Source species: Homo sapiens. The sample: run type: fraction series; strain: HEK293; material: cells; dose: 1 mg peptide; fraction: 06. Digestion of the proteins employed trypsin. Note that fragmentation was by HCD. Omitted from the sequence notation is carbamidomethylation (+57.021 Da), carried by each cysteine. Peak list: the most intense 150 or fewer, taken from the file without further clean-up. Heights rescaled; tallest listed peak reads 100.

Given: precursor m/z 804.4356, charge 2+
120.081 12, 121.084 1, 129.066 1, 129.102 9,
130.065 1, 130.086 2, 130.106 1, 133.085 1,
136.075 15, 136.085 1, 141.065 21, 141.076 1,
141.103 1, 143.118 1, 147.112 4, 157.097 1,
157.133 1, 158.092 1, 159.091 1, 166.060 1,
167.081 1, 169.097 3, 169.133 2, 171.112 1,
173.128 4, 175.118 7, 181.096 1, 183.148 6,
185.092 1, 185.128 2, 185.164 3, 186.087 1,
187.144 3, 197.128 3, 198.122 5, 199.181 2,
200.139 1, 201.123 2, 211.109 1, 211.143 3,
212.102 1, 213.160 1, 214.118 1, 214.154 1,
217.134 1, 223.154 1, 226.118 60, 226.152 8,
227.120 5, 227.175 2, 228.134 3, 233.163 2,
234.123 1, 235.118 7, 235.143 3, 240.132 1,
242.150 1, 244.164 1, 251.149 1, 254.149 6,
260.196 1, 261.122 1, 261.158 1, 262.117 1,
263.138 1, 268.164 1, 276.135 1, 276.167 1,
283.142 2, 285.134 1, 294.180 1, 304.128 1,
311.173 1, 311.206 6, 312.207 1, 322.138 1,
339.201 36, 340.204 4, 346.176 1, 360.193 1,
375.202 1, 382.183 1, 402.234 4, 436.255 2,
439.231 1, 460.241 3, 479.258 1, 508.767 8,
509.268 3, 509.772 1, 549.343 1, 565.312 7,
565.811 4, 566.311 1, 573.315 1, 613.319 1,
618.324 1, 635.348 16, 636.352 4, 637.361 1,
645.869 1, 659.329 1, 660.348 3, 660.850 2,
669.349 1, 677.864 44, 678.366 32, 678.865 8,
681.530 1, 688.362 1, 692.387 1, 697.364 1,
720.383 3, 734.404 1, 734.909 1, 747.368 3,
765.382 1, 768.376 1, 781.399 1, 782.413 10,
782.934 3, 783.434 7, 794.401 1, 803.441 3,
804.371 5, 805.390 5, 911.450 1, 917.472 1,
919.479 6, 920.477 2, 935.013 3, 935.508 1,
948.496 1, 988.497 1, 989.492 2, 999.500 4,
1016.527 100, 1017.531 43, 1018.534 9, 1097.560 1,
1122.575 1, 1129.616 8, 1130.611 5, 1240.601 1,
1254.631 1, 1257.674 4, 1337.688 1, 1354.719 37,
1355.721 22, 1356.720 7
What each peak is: immonium F 120.08 | immonium F iso1 121.08 | immonium Y 136.08 | b1 141.07 | y1-NH3 158.09 | int(PV-CO) 169.13 | y1 175.12 | int(IP-CO) 183.15 | int(PV) 197.13 | int(PQ-CO) 198.12 | int(IP) 211.14 | int(QI-CO) 214.15 | int(PQ) 226.12 | a2 226.15 | int(PQ) iso1 227.12 | int(PH) 235.12 | int(VY-CO) 235.14 | int(QI) 242.15 | b2 254.15 | int(VY) 263.14 | y2 276.17 | int(HF) 285.13 | int(IPQ) 339.20 | int(IPQ) iso1 340.20 | int(PVY) 360.19 | int(PHF) 382.18 | int(PQIP) 436.26 | y3 439.23 | y7++ 460.24 | b4 479.26 | y8++ 508.77 | y8++ iso1 509.27 | y8++ iso2 509.77 | y9++ 565.31 | y9++ iso1 565.81 | y9++ iso2 566.31 | int(PQIPH) 573.32 | y5-NH3 618.32 | y5 635.35 | y5 iso1 636.35 | y5 iso2 637.36 | y11-NH3++ 669.35 | y11++ 677.86 | y11++ iso1 678.37 | y11++ iso2 678.87 | int(PQIPHF) 720.38 | y12++ 734.40 | y12++ iso1 734.91 | y6-NH3 765.38 | y6 782.41 | y7 919.48 | y7 iso1 920.48 | y8-NH3 999.50 | y8 1016.53 | y8 iso1 1017.53 | y8 iso2 1018.53 | y9 1129.62 | y9 iso1 1130.61 | y10 1257.67 | y11-NH3 1337.69 | y11 1354.72 | y11 iso1 1355.72 | y11 iso2 1356.72
Match: [+43.0058]-PIPQIPHFPVYTR, very high
Elemental formula: C77H114N20O18 | Calculated mass: 1606.8620 Da | Error: -3.3 ppm | Intensity explained: 80% | Bond coverage: 11 of 12 | Taxon: Homo sapiens | Precursor neutral mass: 1606.857 Da | Residues whose order the peaks leave open: P9-V10